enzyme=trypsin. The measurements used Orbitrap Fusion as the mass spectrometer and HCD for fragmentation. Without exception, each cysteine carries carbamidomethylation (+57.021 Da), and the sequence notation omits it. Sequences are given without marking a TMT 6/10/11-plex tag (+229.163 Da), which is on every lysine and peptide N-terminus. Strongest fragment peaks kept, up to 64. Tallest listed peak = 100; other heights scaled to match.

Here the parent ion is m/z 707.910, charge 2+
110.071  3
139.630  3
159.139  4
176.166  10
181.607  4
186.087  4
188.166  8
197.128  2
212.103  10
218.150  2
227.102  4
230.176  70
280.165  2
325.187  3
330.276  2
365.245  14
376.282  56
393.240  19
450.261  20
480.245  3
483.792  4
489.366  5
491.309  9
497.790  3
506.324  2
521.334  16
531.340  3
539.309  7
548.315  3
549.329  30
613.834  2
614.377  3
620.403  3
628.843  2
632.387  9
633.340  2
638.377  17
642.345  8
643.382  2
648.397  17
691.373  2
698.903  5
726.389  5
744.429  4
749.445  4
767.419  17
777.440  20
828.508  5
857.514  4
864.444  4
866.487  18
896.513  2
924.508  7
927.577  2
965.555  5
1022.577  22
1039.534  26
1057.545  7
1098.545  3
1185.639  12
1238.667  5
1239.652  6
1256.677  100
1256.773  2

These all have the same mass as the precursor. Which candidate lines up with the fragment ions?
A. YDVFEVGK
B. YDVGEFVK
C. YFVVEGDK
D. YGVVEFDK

Select D (YGVVEFDK). b and y ions that find a matching peak: 4 for A, 4 for B, 7 for C and 14 for D.

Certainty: 99%
Fragment ions:
365.245 a1
376.282 y1
393.240 b1
450.261 b2
491.309 y2
521.334 a3
549.329 b3
620.403 a4
638.377 y3
648.397 b4
698.903 parent-H2O(2+)
749.445 a5
767.419 y4
777.440 b5
866.487 y5
896.513 a6
924.508 b6
965.555 y6
1022.577 y7
1039.534 b7